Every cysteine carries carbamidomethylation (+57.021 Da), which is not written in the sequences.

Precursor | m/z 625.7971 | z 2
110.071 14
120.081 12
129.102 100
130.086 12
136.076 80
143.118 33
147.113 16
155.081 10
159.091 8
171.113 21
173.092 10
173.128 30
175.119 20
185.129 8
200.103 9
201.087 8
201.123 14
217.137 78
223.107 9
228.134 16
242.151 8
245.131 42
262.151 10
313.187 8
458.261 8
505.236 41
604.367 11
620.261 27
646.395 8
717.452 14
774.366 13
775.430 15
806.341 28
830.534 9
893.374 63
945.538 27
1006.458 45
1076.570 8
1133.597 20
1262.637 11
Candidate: MLLSWDGGESR
Conf.: 0.99
Modified residues: none; Chemical formula: C53H83N15O18S; Calculated mass: 1249.5761 Da; Share of listed intensity explained: 39%; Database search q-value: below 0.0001; Protein: Protein FAM91A1 (Fam91a1, Q3UVG3); Position in protein: 329-339; Observed mass: 1249.580 Da
Interpreted peaks: 159.091 -> Imm-W; 175.119 -> y1; 217.137 -> a2; 245.131 -> b2; 262.151 -> y2; 505.236 -> y5; 620.261 -> y6; 806.341 -> y7; 893.374 -> y8; 1006.458 -> y9

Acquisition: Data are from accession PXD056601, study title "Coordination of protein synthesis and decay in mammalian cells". Species sampled: Mus musculus. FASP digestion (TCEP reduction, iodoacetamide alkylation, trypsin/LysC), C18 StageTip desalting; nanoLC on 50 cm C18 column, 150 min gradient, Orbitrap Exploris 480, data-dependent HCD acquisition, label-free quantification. Protein digestion was performed with trypsin. For these measurements the instrument was Orbitrap Exploris 480 and fragmentation was done by HCD.